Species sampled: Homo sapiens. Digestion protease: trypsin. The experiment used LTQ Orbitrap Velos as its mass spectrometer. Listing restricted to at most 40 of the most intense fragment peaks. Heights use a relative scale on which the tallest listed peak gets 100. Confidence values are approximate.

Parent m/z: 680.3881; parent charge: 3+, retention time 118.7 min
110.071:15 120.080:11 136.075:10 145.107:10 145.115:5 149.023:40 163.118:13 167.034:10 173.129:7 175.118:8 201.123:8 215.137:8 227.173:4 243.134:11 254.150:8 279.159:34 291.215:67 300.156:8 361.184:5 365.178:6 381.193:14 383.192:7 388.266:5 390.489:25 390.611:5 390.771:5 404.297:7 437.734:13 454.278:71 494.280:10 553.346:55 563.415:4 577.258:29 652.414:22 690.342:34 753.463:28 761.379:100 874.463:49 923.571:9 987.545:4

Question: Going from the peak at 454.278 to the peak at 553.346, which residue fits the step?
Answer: Observed difference: 99.068. Matching residue: valine (V). Residue mass: 99.068.

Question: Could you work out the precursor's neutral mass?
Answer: Applying (m/z − 1.00728) × 3 yields 2038.142 Da.

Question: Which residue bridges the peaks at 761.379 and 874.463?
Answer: The distance between the peaks is 113.084, which fits the residue mass of leucine or isoleucine (L/I), 113.084.

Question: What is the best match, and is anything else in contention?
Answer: (itraq4)-TDSEIALLEGLTVVYK(itraq4) [high]

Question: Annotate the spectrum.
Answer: b6 (761.38), y2 (454.28), y1 (291.22), y3 (553.35), b7 (874.46), b5 (690.34), b4 (577.26), y5 (753.46), y4 (652.41), internal EI (243.13), imm(Y) (136.08), y7 (923.57), internal LT (215.14), internal LEG (300.16), internal TV (201.12), internal TV-28 (173.13), b2 (361.18), b8 (987.55), internal LL (227.17)

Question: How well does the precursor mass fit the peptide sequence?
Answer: Calculation gives m/z 680.3887, hence an error of -0.8 ppm.

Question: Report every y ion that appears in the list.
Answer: y1, y2, y3, y4, y5 and y7.

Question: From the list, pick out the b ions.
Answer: b2, b4, b5, b6, b7 and b8.